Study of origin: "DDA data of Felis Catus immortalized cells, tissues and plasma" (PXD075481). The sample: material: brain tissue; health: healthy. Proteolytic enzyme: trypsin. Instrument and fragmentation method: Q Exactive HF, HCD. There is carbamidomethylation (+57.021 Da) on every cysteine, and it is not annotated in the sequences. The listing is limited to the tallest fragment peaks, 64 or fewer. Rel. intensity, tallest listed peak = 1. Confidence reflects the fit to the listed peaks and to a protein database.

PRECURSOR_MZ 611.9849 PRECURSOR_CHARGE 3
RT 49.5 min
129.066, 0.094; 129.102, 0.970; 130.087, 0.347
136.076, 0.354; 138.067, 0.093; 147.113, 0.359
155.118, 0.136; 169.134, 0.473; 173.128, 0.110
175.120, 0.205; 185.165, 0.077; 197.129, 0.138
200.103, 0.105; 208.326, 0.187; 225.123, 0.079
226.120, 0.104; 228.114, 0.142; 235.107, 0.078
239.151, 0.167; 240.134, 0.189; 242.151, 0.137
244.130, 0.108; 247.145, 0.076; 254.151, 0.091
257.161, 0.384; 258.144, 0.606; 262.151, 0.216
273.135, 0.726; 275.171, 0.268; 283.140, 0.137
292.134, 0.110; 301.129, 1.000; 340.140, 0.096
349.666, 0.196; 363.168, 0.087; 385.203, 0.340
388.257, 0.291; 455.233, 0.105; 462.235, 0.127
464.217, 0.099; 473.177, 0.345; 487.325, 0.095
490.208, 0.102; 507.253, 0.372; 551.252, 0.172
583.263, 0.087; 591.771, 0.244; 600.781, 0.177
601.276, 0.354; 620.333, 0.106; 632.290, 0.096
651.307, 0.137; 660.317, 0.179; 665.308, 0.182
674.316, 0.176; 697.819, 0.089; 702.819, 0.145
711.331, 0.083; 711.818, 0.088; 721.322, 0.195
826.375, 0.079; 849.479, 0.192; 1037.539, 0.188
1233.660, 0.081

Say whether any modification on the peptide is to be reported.
No modifications to list.

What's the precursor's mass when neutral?
From (m/z − 1.00728) × 3 we get 1832.933 Da.

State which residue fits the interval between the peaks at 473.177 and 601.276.
Here the gap is 128.099, a match for lysine (K) with its residue mass of 128.095.

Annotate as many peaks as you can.
  147.113 y(1)
  275.171 y(2)
  388.257 y(3)
  487.325 y(4)
  849.479 y(8)
  1037.539 y(10)
  1233.660 y(12)
  301.129 b(2)
  473.177 b(4)
  601.276 b(5)
  349.666 b(6) 2+
  600.781 b(12) 2+
  674.316 b(13) 2+
  129.102 y(1)-H2O
  130.087 y(1)-NH3
  257.161 y(2)-H2O
  258.144 y(2)-NH3
  340.140 b(3)-H2O
  583.263 b(5)-H2O
  292.134 b(5)-H2O 2+
  591.771 b(12)-H2O 2+
  665.308 b(13)-H2O 2+
  273.135 a(2)
  169.134 internal PV-CO
  197.129 internal PV
  242.151 internal IQ
  244.130 internal DK
  247.145 internal FV
  254.151 internal PVG
  363.168 internal GGTF
  464.217 internal YGDK
  136.076 imm(Y)

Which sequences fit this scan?
1) HYGDKPVGMGGTFVIQK [99%]

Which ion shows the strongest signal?
m/z 301.129 is identified as b(2), representing the first 2 residues (HY), charge 1+.

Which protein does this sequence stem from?
Chromosome 11 open reading frame 54 (CD1H11orf54, A0ABI7XIT2), residues 178 to 194.